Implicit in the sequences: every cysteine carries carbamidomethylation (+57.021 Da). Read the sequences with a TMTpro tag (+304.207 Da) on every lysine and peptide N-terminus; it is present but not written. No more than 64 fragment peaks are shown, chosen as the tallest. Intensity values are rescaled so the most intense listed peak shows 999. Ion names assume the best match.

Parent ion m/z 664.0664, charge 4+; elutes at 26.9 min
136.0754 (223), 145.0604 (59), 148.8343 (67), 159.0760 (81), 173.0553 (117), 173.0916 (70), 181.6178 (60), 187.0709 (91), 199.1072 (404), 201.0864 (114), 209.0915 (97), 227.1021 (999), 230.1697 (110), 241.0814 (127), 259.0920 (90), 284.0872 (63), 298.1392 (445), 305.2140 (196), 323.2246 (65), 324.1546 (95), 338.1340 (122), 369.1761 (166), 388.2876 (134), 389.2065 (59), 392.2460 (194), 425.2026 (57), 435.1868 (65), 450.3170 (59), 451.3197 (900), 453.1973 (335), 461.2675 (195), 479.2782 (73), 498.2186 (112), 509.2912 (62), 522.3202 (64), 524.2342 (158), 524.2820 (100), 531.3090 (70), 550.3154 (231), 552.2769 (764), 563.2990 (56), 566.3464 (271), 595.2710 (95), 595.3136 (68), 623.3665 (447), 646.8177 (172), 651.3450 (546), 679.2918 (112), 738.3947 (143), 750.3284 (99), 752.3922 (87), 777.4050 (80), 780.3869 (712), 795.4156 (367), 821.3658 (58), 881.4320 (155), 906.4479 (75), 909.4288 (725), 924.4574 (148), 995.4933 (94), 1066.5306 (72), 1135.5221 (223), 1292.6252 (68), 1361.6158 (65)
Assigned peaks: 451.3197 is y1 +K | 566.3464 is y2 +D | 623.3665 is y3 +G | 738.3947 is y4 +D | 795.4156 is y5 +G | 924.4574 is y6 +E | 995.4933 is y7 +A | 1066.5306 is y8 +A | 1292.6252 is y10 +PE | 646.8177 is y10++ | 392.2460 is b1 +S | 552.2769 is b2 +C | 651.3450 is b3 +V | 780.3869 is b4 +E | 909.4288 is b5 +E | 1135.5221 is b7 +PE | 1361.6158 is b9 +PE | 777.4050 is y5-H2O | 389.2065 is y5-H2O++ | 906.4479 is y6-H2O | 524.2820 is a2 | 752.3922 is a4 | 881.4320 is a5 | 145.0604 is int. GD-CO | 159.0760 is int. EG-CO | 173.0553 is int. GD | 173.0916 is int. EA-CO | 187.0709 is int. EG | 199.1072 is int. EP-CO | 201.0864 is int. EA | 209.0915 is int. EP-H2O | 227.1021 is int. EP | 241.0814 is int. EE-H2O | 259.0920 is int. EE | 298.1392 is int. PEA | 324.1546 is int. PEP | 369.1761 is int. PEAA | 453.1973 is int. EPEP | 498.2186 is int. PEAAE | 524.2342 is int. PEPEA | 595.2710 is int. PEPEAA | 679.2918 is int. PEPEPE | 305.2140 is cleaved tag
Interpretation: SCVEEPEPEPEAAEGDGDK - secure
Modified residues: only the fixed ones; Theoretical neutral mass: 2652.2358 Da; Intensity explained: 84%; Backbone bonds with an ion: 15 of 18; Source protein: Hepatoma-derived growth factor (HDGF, P51858); Residues: 107-125; Measured neutral mass: 2652.236 Da

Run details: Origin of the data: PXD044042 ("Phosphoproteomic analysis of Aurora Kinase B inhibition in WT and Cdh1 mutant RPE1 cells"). The sample originates from Homo sapiens. Proteins were subjected to digestion with trypsin. Mass spectrometer: Orbitrap Eclipse. Fragmentation method: HCD.